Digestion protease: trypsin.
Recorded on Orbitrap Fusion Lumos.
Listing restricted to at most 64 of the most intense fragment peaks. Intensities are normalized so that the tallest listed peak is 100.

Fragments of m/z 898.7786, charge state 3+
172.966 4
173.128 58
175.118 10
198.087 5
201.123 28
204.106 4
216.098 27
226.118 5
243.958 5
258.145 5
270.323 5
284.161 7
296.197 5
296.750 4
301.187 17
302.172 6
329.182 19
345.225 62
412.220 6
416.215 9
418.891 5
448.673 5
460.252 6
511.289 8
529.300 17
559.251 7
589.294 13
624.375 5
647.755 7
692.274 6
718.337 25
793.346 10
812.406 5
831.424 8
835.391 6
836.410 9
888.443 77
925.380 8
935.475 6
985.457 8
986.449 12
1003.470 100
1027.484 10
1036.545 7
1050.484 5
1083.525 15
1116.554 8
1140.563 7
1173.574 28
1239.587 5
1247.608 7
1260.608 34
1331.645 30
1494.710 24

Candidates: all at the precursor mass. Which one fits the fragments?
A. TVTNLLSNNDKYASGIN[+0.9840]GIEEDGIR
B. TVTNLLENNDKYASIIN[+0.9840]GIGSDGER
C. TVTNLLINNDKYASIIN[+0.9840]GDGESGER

TVTNLLSNNDKYASGIN[+0.9840]GIEEDGIR, listed as A.

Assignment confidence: 0.99
What each peak is: 1003.470: y9, 888.443: y8, 345.225: y3, 173.128: a2, 1260.608: y12, 1331.645: y13, 1173.574: y11, 201.123: b2, 216.098: internal-TN, 718.337: y6, 1494.710: y14, 329.182: internal-TNL, 529.300: b5, 1083.525: y20 2+, 589.294: y5, 986.449: y9-NH3, 175.118: y1, 416.215: b4, 831.424: y7, 511.289: b5-H2O, 1116.554: y10, 985.457: y9-H2O, 1247.608: y23 2+, 284.161: b3-H2O, 302.172: b3, 460.252: y4, 624.375: b6-H2O, 198.087: internal-TN-H2O, 258.145: internal-SGI